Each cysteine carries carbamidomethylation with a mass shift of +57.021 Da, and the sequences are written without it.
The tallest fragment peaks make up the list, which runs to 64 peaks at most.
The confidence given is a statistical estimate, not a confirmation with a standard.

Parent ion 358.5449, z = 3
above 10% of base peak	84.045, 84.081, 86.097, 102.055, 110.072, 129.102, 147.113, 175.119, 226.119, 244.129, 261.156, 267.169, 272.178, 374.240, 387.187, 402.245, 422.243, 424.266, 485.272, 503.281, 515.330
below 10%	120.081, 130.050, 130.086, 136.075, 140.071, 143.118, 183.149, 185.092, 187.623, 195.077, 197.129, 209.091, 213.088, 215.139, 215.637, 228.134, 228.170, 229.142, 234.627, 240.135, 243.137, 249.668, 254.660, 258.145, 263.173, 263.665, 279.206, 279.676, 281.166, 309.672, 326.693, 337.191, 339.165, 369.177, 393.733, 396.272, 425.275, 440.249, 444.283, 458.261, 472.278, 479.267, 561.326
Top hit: VKETLEINK
Estimated confidence: high, 99%
Also possible: n/a
Elemental formula: C47H84N12O16 | Calculated mass: 1072.6128 Da | Precursor mass error: +0.0 ppm | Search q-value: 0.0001 | Taxon: Moorella thermoacetica | Observed mass: 1072.613 Da | Residues whose order the peaks leave open: V1-K2, E3-T4
Fragment matches:
immonium E-H2O: 84.045
immonium K-NH3: 84.081
immonium L/I: 86.097
immonium E: 102.055
y1-H2O: 129.102
y1-NH3: 130.086
y1: 147.113
y3++: 187.623
b2: 228.170
y4-H2O++: 243.137
y2-NH3: 244.129
y2: 261.156
y3: 374.240
b4-H2O: 440.249
b4: 458.261
int. KETL: 472.278
y8-NH3++: 479.267
y4-H2O: 485.272
y4: 503.281
Looks chimeric with: RLPGHLGAVR, charge 3, m/z 359.22; its peaks: y1 175.119, y4 402.245, b4 424.266, y5 515.330, b5 561.326

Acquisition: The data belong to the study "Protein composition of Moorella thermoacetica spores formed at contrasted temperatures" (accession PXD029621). Biological source: Moorella thermoacetica ATCC 39073. Experimental condition: strain: ATCC 39073; material: spores; treatment: sporulation at 55 °C; medium: meat liver agar; extract: total spore protein extract. The proteins were cleaved with trypsin. Setup: Exactive Plus, HCD.